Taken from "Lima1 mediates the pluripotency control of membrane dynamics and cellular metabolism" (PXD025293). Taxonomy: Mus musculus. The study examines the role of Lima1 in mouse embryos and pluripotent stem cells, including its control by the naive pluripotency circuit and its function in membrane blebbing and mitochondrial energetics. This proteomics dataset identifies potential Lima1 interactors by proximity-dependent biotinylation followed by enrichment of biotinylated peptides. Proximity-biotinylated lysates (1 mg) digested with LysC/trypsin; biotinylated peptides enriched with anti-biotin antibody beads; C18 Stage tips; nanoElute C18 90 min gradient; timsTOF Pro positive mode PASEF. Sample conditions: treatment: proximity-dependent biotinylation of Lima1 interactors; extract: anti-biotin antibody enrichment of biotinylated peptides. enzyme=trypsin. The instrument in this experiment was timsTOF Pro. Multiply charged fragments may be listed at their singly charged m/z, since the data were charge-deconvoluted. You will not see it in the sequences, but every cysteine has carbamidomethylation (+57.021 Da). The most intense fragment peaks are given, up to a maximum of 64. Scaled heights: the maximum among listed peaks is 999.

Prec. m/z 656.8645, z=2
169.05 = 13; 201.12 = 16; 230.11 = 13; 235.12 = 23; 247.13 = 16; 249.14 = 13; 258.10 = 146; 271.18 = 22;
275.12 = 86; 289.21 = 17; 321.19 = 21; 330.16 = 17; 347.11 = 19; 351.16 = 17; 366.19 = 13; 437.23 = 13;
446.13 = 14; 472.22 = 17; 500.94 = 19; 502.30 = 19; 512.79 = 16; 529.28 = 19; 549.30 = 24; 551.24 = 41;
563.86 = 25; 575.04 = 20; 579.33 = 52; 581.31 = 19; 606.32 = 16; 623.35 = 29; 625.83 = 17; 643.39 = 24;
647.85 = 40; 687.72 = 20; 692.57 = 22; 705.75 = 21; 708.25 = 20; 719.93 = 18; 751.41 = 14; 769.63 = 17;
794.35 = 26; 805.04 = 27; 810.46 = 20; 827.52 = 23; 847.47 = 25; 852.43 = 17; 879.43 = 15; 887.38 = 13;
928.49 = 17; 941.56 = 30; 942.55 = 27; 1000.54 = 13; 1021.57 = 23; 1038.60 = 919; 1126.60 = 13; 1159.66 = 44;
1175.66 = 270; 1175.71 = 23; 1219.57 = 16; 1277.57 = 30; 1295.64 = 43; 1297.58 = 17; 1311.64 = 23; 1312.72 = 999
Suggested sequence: HHPNALNLQLR
Posterior probability: 0.99
Modified residues: none; Calculated monoisotopic mass: 1311.7160 Da; Error: -1.2 ppm; Backbone bonds with an ion: 5 of 10; Neutral mass: 1311.714 Da
Identified fragments: 247.13 (a2), 271.18 (y2-NH3), 275.12 (b2), 623.35 (int(PNALNL)), 643.39 (y5), 647.85 (parent-H2O++), 827.52 (y7), 941.56 (y8), 1021.57 (y9-NH3), 1038.60 (y9), 1175.66 (y10), 1312.72 (parent)